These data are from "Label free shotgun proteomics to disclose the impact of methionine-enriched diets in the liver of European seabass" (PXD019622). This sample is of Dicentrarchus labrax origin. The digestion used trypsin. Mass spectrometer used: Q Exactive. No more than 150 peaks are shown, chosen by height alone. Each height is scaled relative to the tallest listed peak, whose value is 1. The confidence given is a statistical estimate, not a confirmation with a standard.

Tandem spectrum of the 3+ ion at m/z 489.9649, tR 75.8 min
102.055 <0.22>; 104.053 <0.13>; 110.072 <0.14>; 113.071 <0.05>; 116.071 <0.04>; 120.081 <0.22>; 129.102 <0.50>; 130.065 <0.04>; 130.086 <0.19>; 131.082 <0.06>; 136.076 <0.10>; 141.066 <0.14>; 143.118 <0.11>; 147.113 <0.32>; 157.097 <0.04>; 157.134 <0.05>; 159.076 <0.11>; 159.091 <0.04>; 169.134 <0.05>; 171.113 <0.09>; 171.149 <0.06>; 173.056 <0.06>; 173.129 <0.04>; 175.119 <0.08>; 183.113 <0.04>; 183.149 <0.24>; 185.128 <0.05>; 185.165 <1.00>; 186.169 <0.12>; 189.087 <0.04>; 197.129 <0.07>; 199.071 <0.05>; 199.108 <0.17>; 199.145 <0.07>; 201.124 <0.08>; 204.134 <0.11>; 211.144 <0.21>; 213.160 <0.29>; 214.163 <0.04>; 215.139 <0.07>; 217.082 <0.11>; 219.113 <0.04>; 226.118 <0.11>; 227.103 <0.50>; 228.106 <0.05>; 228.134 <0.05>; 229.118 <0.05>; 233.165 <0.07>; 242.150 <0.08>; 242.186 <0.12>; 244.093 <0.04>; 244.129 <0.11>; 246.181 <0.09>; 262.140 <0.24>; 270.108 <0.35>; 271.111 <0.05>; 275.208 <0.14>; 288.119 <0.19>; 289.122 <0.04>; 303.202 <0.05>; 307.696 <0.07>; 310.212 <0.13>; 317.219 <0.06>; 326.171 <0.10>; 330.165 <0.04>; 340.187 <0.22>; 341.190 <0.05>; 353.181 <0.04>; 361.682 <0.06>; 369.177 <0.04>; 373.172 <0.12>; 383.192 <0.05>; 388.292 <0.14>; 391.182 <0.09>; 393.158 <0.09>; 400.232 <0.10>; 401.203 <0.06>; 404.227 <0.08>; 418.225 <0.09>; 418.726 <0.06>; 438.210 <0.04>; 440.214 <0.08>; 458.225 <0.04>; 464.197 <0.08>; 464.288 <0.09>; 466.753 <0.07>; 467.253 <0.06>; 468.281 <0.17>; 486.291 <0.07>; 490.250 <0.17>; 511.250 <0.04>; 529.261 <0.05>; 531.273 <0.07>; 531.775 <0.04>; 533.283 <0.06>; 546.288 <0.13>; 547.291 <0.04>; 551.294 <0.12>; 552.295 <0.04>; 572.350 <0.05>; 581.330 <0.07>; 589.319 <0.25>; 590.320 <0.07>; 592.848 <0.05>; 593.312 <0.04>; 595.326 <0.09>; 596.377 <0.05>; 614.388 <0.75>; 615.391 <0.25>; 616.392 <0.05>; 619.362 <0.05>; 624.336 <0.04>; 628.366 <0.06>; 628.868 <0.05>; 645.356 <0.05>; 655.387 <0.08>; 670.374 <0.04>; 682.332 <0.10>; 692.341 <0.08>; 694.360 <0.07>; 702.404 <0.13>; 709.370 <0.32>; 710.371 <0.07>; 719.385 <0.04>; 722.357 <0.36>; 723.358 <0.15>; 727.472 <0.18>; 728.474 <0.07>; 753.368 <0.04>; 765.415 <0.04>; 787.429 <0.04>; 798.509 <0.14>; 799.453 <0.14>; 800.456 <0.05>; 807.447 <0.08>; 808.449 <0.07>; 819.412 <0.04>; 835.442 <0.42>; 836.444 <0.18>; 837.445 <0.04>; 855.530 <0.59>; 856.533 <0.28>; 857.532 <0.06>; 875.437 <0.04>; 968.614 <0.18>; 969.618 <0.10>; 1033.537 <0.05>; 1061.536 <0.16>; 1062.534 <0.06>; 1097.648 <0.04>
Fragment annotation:
| m/z | ion |
|---|---|
| 185.165 | a2 |
| 614.388 | y5 |
| 855.530 | y8 |
| 129.102 | y1-H2O |
| 270.108 | int(ASE-H2O) |
| 147.113 | y1 |
| 213.160 | b2 |
| 856.533 | y8 isotope |
| 615.391 | y5 isotope |
| 102.055 | immonium E |
| 340.187 | int(LPE) |
| 130.086 | y1-NH3 |
| 288.119 | int(ASE) |
| 727.472 | y6 |
| 968.614 | y9 |
| 468.281 | int(PELK) |
| 388.292 | y3 |
| 275.208 | y2 |
| 798.509 | y7 |
| 186.169 | a2 isotope |
| 969.618 | y9 isotope |
| 242.150 | int(LGA) |
| 307.696 | y5^2+ |
| 728.474 | y6 isotope |
| 401.203 | int(IASE) |
| 857.532 | y8 2nd isotope |
| 628.366 | y12^2+ |
| 616.392 | y5 2nd isotope |
| 628.868 | y12^2+ isotope |
| 341.190 | int(LPE) isotope |
| 592.848 | y11^2+ |
| 271.111 | int(ASE-H2O) isotope |
| 619.362 | y12-H2O^2+ |
| 596.377 | y5-H2O |
| 214.163 | b2 isotope |
| 289.122 | int(ASE) isotope |
| 330.165 | int(SEL) |
| 1097.648 | y10 |
| 670.374 | b7 |
Candidate: VIASELGALPELKK - 99%
Elemental formula: C67H118N16O20 | Cleavages seen: 11 of 13 | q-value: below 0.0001 | From protein: Leucine--tRNA ligase, cytoplasmic (LOC127363473, A0A8C4GK88) | Location: 1088-1101 | Species: Dicentrarchus labrax | Precursor neutral mass: 1466.873 Da | Residues the ladder does not order: V1-I2, P10-E11